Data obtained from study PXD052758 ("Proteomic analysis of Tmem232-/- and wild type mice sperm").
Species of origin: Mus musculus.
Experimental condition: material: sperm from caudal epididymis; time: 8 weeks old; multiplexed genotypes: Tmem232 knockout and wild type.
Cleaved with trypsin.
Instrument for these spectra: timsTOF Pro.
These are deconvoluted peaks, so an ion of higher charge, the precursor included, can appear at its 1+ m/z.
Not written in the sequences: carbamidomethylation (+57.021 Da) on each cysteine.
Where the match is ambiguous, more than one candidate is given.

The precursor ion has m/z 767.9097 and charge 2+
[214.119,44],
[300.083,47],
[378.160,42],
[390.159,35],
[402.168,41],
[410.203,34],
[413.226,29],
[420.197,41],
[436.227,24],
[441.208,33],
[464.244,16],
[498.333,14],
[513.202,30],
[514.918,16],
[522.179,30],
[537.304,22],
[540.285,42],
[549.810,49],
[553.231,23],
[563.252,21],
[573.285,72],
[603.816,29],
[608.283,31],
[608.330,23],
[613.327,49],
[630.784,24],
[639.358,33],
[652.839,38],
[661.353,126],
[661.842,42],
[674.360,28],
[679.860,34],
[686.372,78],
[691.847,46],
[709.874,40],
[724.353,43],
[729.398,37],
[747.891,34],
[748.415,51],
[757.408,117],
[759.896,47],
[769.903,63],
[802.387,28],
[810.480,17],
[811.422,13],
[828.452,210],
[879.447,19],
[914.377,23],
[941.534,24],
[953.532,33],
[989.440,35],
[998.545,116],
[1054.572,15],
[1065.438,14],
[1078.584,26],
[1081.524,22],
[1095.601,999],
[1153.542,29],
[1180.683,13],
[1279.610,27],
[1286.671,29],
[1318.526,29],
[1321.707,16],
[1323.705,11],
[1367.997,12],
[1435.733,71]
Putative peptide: VNPEPGLAALHFNR 99%
Mods: none
Share of listed intensity explained: 58%
Bonds covered: 10 of 13
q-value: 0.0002
Protein: Serine (or cysteine) peptidase inhibitor, clade A (alpha-1 antiproteinase, antitrypsin), member 16 (Serpina16, D3Z660)
Protein positions: 371-384
Observed mass: 1533.805 Da
Assigned peaks: 214.119: b2; 436.227: y3; 573.285: y4; 603.816: y11-H2O^2+; 652.839: y12-NH3^2+; 661.353: y12^2+; 686.372: y5; 709.874: y13-NH3^2+; 757.408: y6; 811.422: y7-NH3; 828.452: y7; 941.534: y8; 998.545: y9; 1078.584: y10-NH3; 1095.601: y10; 1321.707: y12; 1435.733: y13